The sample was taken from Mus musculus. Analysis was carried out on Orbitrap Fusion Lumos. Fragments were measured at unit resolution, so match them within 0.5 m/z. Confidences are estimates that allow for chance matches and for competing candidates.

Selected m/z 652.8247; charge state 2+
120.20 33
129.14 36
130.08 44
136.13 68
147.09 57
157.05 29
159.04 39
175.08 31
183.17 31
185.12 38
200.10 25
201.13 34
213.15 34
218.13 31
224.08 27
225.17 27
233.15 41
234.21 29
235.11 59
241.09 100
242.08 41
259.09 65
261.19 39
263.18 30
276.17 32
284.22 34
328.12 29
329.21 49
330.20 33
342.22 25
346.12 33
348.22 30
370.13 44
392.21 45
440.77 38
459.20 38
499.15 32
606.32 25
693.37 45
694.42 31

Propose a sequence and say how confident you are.
- [-17.0265]-QEEELSFLQAK: firm, 99%

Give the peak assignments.
120.20: F immonium | 147.09: y1 | 200.10: y2-H2O | 213.15: a2 | 218.13: y2 | 224.08: b2-NH3 | 241.09: b2 | 328.12: y3-H2O | 342.22: a3 | 346.12: y3 | 370.13: b3 | 459.20: y4 | 499.15: b4 | 606.32: y5 | 693.37: y6

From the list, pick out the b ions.
b2, b3 and b4.

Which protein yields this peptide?
Periplakin (Ppl, Q9R269), residues 1085 to 1095.